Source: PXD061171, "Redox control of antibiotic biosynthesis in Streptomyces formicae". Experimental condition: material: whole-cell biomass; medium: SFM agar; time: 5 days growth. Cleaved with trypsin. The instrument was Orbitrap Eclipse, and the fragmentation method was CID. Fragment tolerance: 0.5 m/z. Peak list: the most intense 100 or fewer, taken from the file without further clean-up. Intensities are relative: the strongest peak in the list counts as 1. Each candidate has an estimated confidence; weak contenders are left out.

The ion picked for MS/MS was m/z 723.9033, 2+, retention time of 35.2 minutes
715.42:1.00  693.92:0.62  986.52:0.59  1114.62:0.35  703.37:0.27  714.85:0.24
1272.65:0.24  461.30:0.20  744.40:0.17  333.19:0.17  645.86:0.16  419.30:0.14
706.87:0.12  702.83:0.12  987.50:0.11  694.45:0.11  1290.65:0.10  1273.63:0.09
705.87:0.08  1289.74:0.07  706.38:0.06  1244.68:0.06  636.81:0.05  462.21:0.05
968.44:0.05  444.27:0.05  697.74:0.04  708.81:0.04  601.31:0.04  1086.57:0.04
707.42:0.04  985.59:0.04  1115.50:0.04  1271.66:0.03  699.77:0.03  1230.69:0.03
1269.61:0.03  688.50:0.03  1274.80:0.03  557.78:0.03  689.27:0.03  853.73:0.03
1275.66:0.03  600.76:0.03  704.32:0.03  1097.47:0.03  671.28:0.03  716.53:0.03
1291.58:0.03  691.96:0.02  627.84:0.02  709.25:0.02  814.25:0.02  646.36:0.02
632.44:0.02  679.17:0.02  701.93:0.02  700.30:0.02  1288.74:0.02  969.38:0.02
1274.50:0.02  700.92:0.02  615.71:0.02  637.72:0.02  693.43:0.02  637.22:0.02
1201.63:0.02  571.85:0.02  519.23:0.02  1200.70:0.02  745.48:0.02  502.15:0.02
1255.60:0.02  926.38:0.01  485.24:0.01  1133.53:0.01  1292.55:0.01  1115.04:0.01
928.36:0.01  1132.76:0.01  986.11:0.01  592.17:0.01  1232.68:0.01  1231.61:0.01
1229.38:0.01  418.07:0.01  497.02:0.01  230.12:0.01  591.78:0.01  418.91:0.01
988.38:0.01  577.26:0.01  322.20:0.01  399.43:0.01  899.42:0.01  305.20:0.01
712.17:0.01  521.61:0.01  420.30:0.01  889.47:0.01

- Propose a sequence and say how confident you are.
  [+304.2071]-RPGEAIGESAR
How sure: very high, 99%
Close rivals: -

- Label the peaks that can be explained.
  333.19 → y(3)
462.21 → y(4)
632.44 → y(6)
703.37 → y(7)
986.52 → y(10)
461.30 → b(1)
744.40 → b(4)
985.59 → b(7)
1114.62 → b(8)
1272.65 → b(10)
444.27 → y(4)-H2O
1086.57 → a(8)
1244.68 → a(10)
714.85 → precursor-H2O²⁺
704.32 → y(7) 13C
745.48 → b(4) 13C
987.50 → y(10) 13C
1273.63 → b(10) 13C

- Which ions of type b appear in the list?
  b1, b4, b7, b8 and b10.

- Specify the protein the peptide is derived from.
  Cys-tRNA(Pro) deacylase YbaK (KY5_7030, A0A291QKF2), residues 188 to 198.

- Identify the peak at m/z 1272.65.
  Identity of m/z 1272.65: b(10) - the first 10 residues (RPGEAIGESA), charge 1+.

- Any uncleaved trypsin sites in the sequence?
  None present.